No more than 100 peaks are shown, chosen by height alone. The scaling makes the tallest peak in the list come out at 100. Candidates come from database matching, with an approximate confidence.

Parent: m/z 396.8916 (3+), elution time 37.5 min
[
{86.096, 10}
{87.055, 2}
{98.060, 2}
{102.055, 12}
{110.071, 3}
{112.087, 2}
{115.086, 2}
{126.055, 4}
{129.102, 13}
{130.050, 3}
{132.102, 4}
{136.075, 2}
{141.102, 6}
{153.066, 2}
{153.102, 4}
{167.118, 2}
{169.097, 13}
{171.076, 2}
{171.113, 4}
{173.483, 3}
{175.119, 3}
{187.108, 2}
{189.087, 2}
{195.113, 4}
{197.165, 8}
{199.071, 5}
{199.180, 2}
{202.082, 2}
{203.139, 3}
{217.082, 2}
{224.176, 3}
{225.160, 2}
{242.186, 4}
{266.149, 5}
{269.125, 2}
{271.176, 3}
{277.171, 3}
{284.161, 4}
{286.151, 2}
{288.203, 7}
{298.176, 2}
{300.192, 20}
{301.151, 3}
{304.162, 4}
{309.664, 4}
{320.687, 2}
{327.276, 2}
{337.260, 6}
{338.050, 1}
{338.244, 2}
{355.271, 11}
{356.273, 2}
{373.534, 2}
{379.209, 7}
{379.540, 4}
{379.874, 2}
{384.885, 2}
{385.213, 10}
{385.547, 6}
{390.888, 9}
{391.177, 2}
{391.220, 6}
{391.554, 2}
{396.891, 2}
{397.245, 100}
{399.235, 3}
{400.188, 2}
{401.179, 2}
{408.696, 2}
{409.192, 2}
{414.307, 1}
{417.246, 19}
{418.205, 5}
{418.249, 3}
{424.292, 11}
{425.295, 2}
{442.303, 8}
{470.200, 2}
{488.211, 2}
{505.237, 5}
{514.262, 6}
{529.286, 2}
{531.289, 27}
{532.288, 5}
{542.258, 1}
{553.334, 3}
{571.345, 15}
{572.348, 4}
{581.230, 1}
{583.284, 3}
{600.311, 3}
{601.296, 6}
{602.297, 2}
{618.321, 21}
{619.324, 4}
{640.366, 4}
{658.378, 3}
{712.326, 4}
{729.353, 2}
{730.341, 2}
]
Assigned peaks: y1 +L at 132.102; y2 +R at 288.203; y3 +E at 417.246; y4 +N at 531.289; y4^2+ at 266.149; y5 +S at 618.321; y5^2+ at 309.664; b2 +KL at 242.186; b3 +L at 355.271; b4 +S at 442.303; b5 +E at 571.345; b6 +S at 658.378; b9^2+ +NER at 529.286; y2-NH3 at 271.176; y3-H2O at 399.235; y4-NH3 at 514.262; y5-H2O at 600.311; y5-NH3 at 601.296; y5-NH3^2+ at 301.151; y6-H2O at 729.353; y6-NH3 at 730.341; y7-H2O^2+ at 408.696; y7-NH3^2+ at 409.192; b2-H2O at 224.176; b2-NH3 at 225.160; b3-H2O at 337.260; b3-NH3 at 338.244; b4-H2O at 424.292; b5-H2O at 553.334; b5-H2O^2+ at 277.171; b6-H2O at 640.366; b6-H2O^2+ at 320.687; a3 at 327.276; a4 at 414.307; precursor-H2O^3+ at 390.888; precursor^3+ at 396.891; int(SE-CO) at 189.087; int(SE-H2O) at 199.071; int(SN) at 202.082; int(SE) at 217.082; int(ER) at 286.151; L/I immonium at 86.096; N immonium at 87.055; E immonium at 102.055; R-NH3 immonium at 112.087; b3 isotope at 356.273; precursor-H2O^3+ isotope at 391.220; precursor-H2O^3+ 2nd isotope at 391.554; y3 isotope at 418.249; b4-H2O isotope at 425.295; y4 isotope at 532.288; b5 isotope at 572.348; y5-NH3 isotope at 602.297; y5 isotope at 619.324
Best match: KLLSESNERL
Conf.: very high
PTMs: none; Elemental formula: C50H89N15O18; Monoisotopic mass: 1187.6510 Da; Error: +1.7 ppm; Bond coverage: 8 of 9; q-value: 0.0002; Precursor neutral mass: 1187.653 Da

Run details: Species: Homo sapiens. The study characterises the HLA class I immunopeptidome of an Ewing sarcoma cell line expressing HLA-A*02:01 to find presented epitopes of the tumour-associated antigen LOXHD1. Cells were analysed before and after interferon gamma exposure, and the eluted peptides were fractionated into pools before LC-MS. Sample details: run type: fraction series; strain: SK-N-MC expressing HLA-A*02:01; material: cells; health: Ewing sarcoma; treatment: interferon gamma; dose: 100 IU/mL; time: 24 h; extract: HLA class I peptides (bb7.2 immunoprecipitation); fraction: 6. The samples were not digested with a protease. Instrument and fragmentation method: Orbitrap Fusion, HCD.